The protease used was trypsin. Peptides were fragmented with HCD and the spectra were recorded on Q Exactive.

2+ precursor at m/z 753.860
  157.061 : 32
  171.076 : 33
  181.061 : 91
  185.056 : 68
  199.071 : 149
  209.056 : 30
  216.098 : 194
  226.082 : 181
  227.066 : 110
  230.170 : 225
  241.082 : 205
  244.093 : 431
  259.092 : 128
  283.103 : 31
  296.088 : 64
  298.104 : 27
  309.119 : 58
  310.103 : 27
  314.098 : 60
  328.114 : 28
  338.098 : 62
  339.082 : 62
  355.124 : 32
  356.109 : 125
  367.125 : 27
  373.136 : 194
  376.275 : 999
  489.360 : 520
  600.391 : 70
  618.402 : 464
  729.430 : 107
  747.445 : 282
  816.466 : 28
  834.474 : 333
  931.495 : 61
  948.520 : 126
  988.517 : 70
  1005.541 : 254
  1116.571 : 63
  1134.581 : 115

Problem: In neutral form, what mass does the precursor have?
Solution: 1505.705 Da, obtained as 2 × (m/z − 1.00728).

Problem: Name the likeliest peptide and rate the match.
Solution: NEEEGNSEEIK[TMT6plex]
P(correct): 99%

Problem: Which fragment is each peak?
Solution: 216.10 -> a2; 226.08 -> b2-H2O; 227.07 -> b2-NH3; 230.17 -> intact tag; 241.08 -> int. EE-H2O; 244.09 -> b2; 259.09 -> int. EE; 355.12 -> b3-H2O; 356.11 -> b3-NH3; 373.14 -> b3; 376.28 -> y1; 489.36 -> y2; 600.39 -> y3-H2O; 618.40 -> y3; 729.43 -> y4-H2O; 747.45 -> y4; 816.47 -> y5-H2O; 834.47 -> y5; 931.50 -> y6-NH3; 948.52 -> y6; 988.52 -> y7-NH3; 1005.54 -> y7; 1116.57 -> y8-H2O; 1134.58 -> y8

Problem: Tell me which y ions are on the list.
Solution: y1, y2, y3, y4, y5, y6, y7 and y8.

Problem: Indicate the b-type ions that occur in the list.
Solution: b2 and b3.

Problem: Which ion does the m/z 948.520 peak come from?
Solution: Ion y6 is the peak at m/z 948.520: the last 6 residues (NSEEIK), charge 1+.